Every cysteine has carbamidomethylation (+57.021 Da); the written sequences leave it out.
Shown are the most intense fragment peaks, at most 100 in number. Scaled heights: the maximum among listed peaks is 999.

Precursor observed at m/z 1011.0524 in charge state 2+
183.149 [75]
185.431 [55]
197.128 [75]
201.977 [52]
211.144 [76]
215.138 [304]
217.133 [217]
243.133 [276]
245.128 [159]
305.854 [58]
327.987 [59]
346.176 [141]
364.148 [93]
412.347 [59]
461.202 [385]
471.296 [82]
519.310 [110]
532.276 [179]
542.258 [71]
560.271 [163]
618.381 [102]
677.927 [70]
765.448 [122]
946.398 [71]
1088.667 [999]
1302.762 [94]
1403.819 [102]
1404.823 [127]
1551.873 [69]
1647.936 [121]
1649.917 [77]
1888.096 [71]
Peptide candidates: {"ELMPFTDVPILFVSALTK": "probable"}
Calculated monoisotopic mass: 2020.0955 Da; Explained intensity: 81%; Bonds covered: 8 of 17; Organism: Flavobacterium johnsoniae; Order not fixed by the main ion series: E1-L2, P4-F5, D7-V8, P9-L11, S14-K18
Identified fragments: y5+ at 519.310, y6+ at 618.381, y7+ at 765.448, y10+ at 1088.667, y12+ at 1302.762, y13+ at 1403.819, y15+ at 1647.936, b2+ at 243.133, a2+ at 215.138, a3+ at 346.176, internal PI-CO at 183.149, internal VP at 197.128, internal PI at 211.144, internal PF-CO at 217.133, internal PF at 245.128, internal FTD at 364.148, internal PFTD at 461.202, internal PILF at 471.296, internal PFTDV at 560.271, y13+ M+1 at 1404.823

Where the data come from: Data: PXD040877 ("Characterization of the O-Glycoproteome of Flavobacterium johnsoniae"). Sample source (organism): Flavobacterium johnsoniae UW101. Experimental condition: strain: UW101; extract: SDS-PAGE gel bands, trypsin digest. Proteins were cut into peptides with trypsin. MS/MS acquired on Orbitrap Fusion Lumos.